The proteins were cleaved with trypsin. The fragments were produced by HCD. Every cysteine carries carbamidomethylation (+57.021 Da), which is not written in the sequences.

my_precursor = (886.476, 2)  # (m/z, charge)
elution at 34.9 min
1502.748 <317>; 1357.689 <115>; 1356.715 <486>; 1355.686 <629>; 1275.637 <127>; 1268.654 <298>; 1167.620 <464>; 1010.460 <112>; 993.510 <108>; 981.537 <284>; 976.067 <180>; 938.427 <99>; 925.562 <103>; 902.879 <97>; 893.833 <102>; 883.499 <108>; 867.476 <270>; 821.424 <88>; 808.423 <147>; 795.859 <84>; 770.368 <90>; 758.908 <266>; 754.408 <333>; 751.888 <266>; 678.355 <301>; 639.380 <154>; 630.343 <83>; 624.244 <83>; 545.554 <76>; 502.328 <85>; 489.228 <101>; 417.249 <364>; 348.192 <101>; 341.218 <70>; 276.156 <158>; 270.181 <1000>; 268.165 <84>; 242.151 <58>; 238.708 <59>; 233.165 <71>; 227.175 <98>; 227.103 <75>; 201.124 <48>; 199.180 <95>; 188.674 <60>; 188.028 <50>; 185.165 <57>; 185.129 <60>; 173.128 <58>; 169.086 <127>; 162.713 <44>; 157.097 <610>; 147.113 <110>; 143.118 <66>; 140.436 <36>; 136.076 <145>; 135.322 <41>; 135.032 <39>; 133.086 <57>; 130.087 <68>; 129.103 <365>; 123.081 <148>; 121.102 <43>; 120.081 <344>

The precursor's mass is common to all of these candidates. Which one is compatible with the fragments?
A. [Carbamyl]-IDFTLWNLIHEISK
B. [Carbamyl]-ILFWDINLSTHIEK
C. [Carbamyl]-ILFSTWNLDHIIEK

It's C: [Carbamyl]-ILFSTWNLDHIIEK. The b and y ions that match come to 3 for A, 10 for B and 17 for C.

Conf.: high, 99%
Interpreted peaks:
| m/z | ion |
|---|---|
| 120.08 | imm(F) |
| 129.10 | a1 |
| 130.09 | y1-NH3 |
| 147.11 | y1 |
| 157.10 | b1 |
| 199.18 | II-CO internal |
| 227.18 | II internal |
| 270.18 | b2 |
| 276.16 | y2 |
| 348.19 | LFS internal |
| 417.25 | b3 |
| 502.33 | y4 |
| 639.38 | y5 |
| 678.36 | y11 2+ |
| 751.89 | y12 2+ |
| 754.41 | y6 |
| 808.42 | y13 2+ |
| 867.48 | y7 |
| 981.54 | y8 |
| 1167.62 | y9 |
| 1268.65 | y10 |
| 1355.69 | y11 |
| 1502.75 | y12 |